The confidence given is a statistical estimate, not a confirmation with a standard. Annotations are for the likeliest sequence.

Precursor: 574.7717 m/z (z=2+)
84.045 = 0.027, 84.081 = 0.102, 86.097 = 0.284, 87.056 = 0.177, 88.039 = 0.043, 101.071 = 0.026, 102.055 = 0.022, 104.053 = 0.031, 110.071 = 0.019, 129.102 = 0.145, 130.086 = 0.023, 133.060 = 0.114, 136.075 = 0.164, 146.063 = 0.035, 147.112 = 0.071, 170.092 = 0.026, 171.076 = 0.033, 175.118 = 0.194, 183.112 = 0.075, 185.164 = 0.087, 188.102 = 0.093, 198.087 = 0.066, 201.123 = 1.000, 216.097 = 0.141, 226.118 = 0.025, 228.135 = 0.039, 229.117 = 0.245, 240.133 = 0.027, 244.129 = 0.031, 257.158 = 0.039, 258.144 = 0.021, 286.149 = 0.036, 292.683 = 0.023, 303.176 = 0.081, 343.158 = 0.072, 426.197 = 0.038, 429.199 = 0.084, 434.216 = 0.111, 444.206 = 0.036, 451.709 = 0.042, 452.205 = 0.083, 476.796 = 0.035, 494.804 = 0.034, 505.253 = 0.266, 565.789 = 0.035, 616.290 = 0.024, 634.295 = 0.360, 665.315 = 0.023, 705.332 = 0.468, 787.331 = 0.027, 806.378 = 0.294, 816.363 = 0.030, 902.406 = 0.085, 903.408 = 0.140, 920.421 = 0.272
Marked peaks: [(175.12, "y1 +R"), (303.18, "y2 +Q"), (434.22, "y3 +M"), (505.25, "y4 +A"), (634.30, "y5 +E"), (705.33, "y6 +A"), (806.38, "y7 +T"), (920.42, "y8 +N"), (229.12, "b2 +DL"), (343.16, "b3 +N"), (444.21, "b4 +T"), (286.15, "y2-NH3"), (616.29, "y5-H2O"), (902.41, "y8-H2O"), (451.71, "y8-H2O²⁺"), (452.21, "y8-NH3²⁺"), (426.20, "b4-H2O"), (88.04, "a1"), (201.12, "a2"), (188.10, "internal NT-CO"), (198.09, "internal NT-H2O"), (216.10, "internal NT"), (228.14, "internal LN"), (84.05, "immonium E-H2O"), (86.10, "immonium L/I"), (87.06, "immonium N"), (101.07, "immonium Q"), (102.06, "immonium E"), (104.05, "immonium M")]
ID: DLNTAEAMQR (prob. 99%)
Chemical formula: C45H77N15O18S | Calculated mass: 1147.5292 Da | Error: -0.3 ppm | Share of listed intensity explained: 76% | Order taken from the database: D1-L2

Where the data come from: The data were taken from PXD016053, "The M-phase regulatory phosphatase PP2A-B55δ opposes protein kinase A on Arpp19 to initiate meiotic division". Species of origin: Xenopus laevis. Proteins trypsin-digested overnight, desalted on ZipTip C18; nanoLC (50 cm PepMap C18, 98 min gradient) on Q Exactive Plus, full scan 70,000 resolution, HCD Top20 data-dependent MS/MS. Proteolysis: trypsin. Mass spectrometer used: Q Exactive Plus.